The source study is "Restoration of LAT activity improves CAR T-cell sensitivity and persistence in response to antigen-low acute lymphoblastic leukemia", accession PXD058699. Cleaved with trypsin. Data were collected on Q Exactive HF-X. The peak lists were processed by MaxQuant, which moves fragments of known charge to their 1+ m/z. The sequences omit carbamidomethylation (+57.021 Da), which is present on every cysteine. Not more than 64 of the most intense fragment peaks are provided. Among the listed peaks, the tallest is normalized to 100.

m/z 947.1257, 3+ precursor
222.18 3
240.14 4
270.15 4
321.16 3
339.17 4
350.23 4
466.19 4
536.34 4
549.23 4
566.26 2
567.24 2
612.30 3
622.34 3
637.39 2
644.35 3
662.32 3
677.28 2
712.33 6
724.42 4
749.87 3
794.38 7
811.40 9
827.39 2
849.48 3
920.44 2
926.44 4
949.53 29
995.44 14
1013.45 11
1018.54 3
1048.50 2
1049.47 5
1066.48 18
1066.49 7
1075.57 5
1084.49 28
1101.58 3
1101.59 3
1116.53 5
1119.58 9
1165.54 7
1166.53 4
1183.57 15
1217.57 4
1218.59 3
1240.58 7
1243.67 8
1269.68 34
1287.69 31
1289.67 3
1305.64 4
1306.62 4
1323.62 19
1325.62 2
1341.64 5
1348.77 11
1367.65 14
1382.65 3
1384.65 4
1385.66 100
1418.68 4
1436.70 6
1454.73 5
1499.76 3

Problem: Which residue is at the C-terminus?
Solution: The residue is lysine (K).

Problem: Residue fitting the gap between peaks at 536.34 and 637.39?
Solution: The separation is 101.05, consistent with threonine (T) at residue mass 101.05.

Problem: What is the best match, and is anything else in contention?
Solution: QEGPATQVDSAVGTLPATS(+79.97)PQSTSVQAK(+4.03)
Conf.: very strong, 98%

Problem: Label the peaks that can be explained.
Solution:
mz,ion
222.18,y2
350.23,y3
536.34,y5
637.39,y6
724.42,y7
949.53,y9
1116.53,y10
1217.57,y11
1385.66,y13
749.87,y14++
712.33,b7
811.40,b8
1013.45,b10
1084.49,b11
1183.57,b12
1240.58,b13
1341.64,b14
1454.73,b15
1018.54,y10-H3PO4
1119.58,y11-H3PO4
1287.69,y13-H3PO4
1367.65,y13-H2O
644.35,y13-H3PO4++
466.19,b5-NH3
566.26,b6-H2O
567.24,b6-NH3
794.38,b8-NH3
995.44,b10-H2O
1066.48,b11-H2O
1165.54,b12-H2O
1166.53,b12-NH3
1323.62,b14-H2O
1436.70,b15-H2O
270.15,int. PAT
612.30,int. PATQVD

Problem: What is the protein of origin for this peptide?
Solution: Isoform 6 of Treacle protein (TCOF1, Q13428-6), residues 1055 to 1082.

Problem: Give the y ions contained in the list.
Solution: y2, y3, y5, y6, y7, y9, y10, y11, y13 and y14.

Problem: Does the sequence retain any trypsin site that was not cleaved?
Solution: No missed sites.